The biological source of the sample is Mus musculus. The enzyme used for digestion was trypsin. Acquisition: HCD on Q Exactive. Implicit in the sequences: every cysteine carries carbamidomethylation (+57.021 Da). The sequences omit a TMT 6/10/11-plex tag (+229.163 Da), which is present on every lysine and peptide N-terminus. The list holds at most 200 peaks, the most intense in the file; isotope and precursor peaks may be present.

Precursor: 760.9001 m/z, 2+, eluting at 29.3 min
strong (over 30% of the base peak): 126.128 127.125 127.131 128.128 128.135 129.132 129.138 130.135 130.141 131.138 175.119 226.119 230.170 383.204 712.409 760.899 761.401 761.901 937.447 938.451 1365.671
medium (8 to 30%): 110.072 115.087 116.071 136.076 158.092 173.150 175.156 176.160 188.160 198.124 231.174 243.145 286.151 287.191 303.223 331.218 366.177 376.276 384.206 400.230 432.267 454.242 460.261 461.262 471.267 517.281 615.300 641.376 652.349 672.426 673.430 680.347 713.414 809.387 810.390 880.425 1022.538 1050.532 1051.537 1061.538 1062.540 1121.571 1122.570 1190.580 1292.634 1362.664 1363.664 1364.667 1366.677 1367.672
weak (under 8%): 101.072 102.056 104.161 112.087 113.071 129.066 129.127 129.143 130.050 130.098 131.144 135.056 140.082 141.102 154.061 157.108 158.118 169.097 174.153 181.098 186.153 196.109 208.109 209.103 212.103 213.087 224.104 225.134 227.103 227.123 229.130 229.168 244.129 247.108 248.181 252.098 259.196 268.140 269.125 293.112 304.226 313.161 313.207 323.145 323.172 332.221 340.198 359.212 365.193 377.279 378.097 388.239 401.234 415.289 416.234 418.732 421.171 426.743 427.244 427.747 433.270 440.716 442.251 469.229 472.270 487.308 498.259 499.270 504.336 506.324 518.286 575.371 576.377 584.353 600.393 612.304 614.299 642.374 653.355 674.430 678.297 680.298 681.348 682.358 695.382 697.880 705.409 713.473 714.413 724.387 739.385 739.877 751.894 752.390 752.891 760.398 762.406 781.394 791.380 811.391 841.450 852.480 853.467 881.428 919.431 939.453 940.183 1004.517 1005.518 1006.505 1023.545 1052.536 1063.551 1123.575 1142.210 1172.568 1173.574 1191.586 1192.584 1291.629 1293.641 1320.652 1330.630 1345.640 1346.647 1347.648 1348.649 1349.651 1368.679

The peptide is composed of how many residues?
Length: 12 residues.

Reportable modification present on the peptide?
No, there is none to report.

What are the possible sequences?
  TEGYEAGLAPQR (99%)

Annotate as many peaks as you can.
  101.072 immonium Q
  102.056 immonium E
  112.087 immonium R-NH3
  126.128 tag reporter
  127.125 tag reporter
  127.131 tag reporter
  128.128 tag reporter
  128.135 tag reporter
  129.066 int. AG
  129.127 tag reporter
  129.132 tag reporter
  129.138 tag reporter
  129.143 tag reporter
  130.135 tag reporter
  130.141 tag reporter
  131.138 tag reporter
  131.144 tag reporter
  136.076 immonium Y
  141.102 int. AP-CO
  157.108 y1-H2O
  158.092 y1-NH3
  169.097 int. AP
  175.119 y1
  198.124 int. PQ-CO
  226.119 int. PQ
  227.123 int. PQ isotope
  230.170 cleaved tag
  231.174 cleaved tag isotope
  286.151 y2-NH3
  293.112 int. YE
  303.223 a1
  304.226 a1 isotope
  331.218 b1
  332.221 b1 isotope
  383.204 y3-NH3
  384.206 y3-NH3 isotope
  400.230 y3
  401.234 y3 isotope
  421.171 int. GYEA
  432.267 a2
  433.270 a2 isotope
  442.251 b2-H2O
  454.242 y4-NH3
  460.261 b2
  461.262 b2 isotope
  471.267 y4
  472.270 y4 isotope
  499.270 b3-H2O
  517.281 b3
  518.286 b3 isotope
  584.353 y5
  641.376 y6
  642.374 y6 isotope
  652.349 a4
  653.355 a4 isotope
  680.347 b4
  681.348 b4 isotope
  682.358 b4 2nd isotope
  695.382 y7-NH3
  712.409 y7
  713.414 y7 isotope
  714.413 y7 2nd isotope
  751.894 prec-H2O^2+
  752.390 prec-NH3^2+
  752.891 prec-NH3^2+ isotope
  760.899 prec^2+
  761.401 prec^2+ isotope
  761.901 prec^2+ 2nd isotope
  762.406 prec^2+ 3rd isotope
  781.394 a5
  791.380 b5-H2O
  809.387 b5
  810.390 b5 isotope
  811.391 b5 2nd isotope
  841.450 y8
  880.425 b6
  881.428 b6 isotope
  919.431 b7-H2O
  937.447 b7
  938.451 b7 isotope
  939.453 b7 2nd isotope
  1004.517 y9
  1005.518 y9 isotope
  1022.538 a8
  1023.545 a8 isotope
  1050.532 b8
  1051.537 b8 isotope
  1052.536 b8 2nd isotope
  1061.538 y10
  1062.540 y10 isotope
  1063.551 y10 2nd isotope
  1121.571 b9
  1122.570 b9 isotope
  1123.575 b9 2nd isotope
  1172.568 y11-H2O
  1190.580 y11
  1191.586 y11 isotope
  1192.584 y11 2nd isotope

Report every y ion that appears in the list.
y1, y3, y4, y5, y6, y7, y8, y9, y10 and y11.